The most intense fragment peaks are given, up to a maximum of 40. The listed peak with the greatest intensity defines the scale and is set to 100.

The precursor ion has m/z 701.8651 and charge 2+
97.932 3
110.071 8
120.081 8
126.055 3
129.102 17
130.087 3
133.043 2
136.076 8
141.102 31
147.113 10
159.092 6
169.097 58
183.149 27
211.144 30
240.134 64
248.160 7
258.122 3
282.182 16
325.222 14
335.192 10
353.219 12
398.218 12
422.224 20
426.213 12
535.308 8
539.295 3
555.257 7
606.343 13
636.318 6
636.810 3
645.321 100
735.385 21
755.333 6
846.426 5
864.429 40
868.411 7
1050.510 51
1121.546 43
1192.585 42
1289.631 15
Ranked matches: {"IPAAWEEALSSTK": 0.99}
Modifications: none; Source protein: Beta-hexosaminidase (NEMVEDRAFT_v1g248668, A7T3N0); Residues: 341-353
Assignments: 129.102 [y1-H2O], 130.087 [y1-NH3], 141.102 [int(PA-CO)], 147.113 [y1], 159.092 [Imm-W], 169.097 [int(PA)], 183.149 [a2], 211.144 [b2], 240.134 [int(PAA)], 248.160 [y2], 258.122 [int(AW)], 282.182 [b3], 325.222 [a4], 335.192 [y3], 353.219 [b4], 422.224 [y4], 426.213 [int(PAAW)], 535.308 [y5], 539.295 [b5], 555.257 [int(PAAWE)], 606.343 [y6], 636.318 [y12-H2O++], 636.810 [y12-NH3++], 645.321 [y12++], 735.385 [y7], 846.426 [y8-H2O], 864.429 [y8], 868.411 [b8], 1050.510 [y9], 1121.546 [y10], 1192.585 [y11], 1289.631 [y12]

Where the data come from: Species of origin: Nematostella vectensis. The peptides come from proteins digested with trypsin. Instrument = Q Exactive; fragmentation = HCD.